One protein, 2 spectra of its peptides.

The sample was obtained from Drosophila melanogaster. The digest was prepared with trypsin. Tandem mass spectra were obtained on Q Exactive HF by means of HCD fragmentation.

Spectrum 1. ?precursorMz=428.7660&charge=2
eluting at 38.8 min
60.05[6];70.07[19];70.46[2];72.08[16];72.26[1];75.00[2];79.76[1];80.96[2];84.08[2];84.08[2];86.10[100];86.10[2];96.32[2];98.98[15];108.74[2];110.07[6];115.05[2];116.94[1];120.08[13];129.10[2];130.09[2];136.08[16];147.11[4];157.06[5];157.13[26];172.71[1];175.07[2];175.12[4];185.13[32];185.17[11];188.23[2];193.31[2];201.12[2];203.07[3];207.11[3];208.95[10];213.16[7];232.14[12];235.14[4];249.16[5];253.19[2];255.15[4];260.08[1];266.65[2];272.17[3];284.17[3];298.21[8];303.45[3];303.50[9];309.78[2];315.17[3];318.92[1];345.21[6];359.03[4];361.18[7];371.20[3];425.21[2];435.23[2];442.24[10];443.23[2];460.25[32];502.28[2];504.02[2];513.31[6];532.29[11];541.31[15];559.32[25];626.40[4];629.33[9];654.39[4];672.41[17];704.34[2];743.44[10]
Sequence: LALVVEGR - confident
Fragment matches: [(86.10, "Imm-L/I"), (460.25, "y4"), (185.13, "b2"), (157.13, "a2"), (559.32, "y5"), (672.41, "y6"), (72.08, "Imm-V"), (541.31, "y5-H2O"), (232.14, "y2"), (185.17, "int. LV-CO"), (442.24, "y4-H2O"), (743.44, "y7"), (298.21, "b3"), (213.16, "int. LV"), (361.18, "y3"), (175.12, "y1"), (654.39, "y6-H2O")]

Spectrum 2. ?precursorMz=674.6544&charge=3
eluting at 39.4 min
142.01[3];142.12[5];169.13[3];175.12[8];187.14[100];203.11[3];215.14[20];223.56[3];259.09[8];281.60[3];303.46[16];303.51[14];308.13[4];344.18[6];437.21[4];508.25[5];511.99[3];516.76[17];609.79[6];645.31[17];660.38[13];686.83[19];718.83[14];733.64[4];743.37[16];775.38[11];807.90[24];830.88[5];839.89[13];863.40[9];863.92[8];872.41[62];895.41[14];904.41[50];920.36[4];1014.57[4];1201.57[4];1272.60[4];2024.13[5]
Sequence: TIEEIM[Oxidation]AADQEDESLRR - confident
Fragment matches: [(187.14, "a2"), (872.41, "y15-CH4SO++"), (904.41, "y15++"), (215.14, "b2"), (686.83, "y12-CH4SO++"), (645.31, "y11++"), (516.76, "y8++"), (743.37, "y13-CH4SO++"), (895.41, "y15-H2O++"), (718.83, "y12++"), (839.89, "y14++"), (660.38, "y5"), (775.38, "y13++"), (259.09, "int. EE"), (175.12, "y1"), (609.79, "y10++"), (344.18, "b3"), (830.88, "y14-H2O++"), (508.25, "y8-NH3++"), (1272.60, "y11-NH3")]

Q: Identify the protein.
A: Rho GDP-dissociation inhibitor 3 (RhoGDI, Q9VW59).

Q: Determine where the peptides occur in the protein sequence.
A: TIEEIMAADQEDESLRR (29-45), LALVVEGR (74-81).

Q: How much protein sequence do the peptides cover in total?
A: In residues: 25 of 201, or 12%.